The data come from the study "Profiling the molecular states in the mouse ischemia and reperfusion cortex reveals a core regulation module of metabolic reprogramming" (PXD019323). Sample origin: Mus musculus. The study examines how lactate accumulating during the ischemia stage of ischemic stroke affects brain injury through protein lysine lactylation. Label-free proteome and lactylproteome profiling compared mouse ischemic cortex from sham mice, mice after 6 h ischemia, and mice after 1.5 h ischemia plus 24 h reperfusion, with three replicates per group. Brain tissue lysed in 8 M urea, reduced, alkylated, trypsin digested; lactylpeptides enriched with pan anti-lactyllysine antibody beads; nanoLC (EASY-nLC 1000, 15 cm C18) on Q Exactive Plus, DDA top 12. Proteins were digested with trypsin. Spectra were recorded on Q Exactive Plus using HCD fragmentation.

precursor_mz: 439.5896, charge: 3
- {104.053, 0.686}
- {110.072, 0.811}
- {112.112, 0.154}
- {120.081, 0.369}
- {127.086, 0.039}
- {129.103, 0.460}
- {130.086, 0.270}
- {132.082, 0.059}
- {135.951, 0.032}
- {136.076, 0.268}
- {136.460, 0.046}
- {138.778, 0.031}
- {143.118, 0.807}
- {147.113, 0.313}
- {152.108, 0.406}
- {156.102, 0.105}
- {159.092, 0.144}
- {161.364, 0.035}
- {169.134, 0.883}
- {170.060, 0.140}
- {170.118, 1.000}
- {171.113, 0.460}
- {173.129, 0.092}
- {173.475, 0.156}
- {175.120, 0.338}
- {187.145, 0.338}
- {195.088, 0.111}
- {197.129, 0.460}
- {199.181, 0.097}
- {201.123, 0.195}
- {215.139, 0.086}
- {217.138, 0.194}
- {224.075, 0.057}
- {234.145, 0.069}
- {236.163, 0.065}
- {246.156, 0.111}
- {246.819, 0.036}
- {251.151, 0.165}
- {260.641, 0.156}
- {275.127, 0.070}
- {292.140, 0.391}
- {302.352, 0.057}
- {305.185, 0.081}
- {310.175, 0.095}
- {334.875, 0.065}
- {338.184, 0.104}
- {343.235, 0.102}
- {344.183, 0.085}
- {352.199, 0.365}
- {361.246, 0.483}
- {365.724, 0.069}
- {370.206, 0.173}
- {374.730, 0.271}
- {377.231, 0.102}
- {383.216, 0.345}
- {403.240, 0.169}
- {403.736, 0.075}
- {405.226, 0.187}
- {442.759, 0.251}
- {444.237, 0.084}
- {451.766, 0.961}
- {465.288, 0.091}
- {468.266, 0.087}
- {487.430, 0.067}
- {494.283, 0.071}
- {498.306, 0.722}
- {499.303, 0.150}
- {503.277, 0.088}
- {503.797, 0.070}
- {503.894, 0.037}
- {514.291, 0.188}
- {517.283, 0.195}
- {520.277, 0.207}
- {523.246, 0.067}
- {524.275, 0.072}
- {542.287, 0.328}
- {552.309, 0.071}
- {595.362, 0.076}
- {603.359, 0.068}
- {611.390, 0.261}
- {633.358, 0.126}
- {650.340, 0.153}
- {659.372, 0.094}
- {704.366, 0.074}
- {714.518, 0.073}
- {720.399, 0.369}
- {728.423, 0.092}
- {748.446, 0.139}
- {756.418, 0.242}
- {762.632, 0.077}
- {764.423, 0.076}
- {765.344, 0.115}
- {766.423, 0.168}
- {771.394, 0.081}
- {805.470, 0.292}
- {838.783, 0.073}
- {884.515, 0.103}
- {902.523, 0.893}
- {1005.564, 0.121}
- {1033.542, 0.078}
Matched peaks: 104.053 [immonium M], 110.072 [immonium H], 129.103 [y1-H2O], 130.086 [y1-NH3], 143.118 [a2], 147.113 [y1], 171.113 [b2], 292.140 [internal PGH], 343.235 [y2-H2O], 361.246 [y2], 374.730 [y5^2], 403.240 [y6^2], 405.226 [internal PGHI], 451.766 [y7^2], 494.283 [b5-H2O], 498.306 [y3], 517.283 [y8^2], 542.287 [internal PGHIH], 611.390 [y4], 748.446 [y5], 756.418 [internal PGHIHK(+86.04)], 805.470 [y6], 902.523 [y7]
Putative peptide: IGIMPGHIHK(+86.04)K, probability 90%
Modified residues: hydroxyisobutyrylation on K10
Calculated mass: 1315.7435 Da
Matched intensity: 45%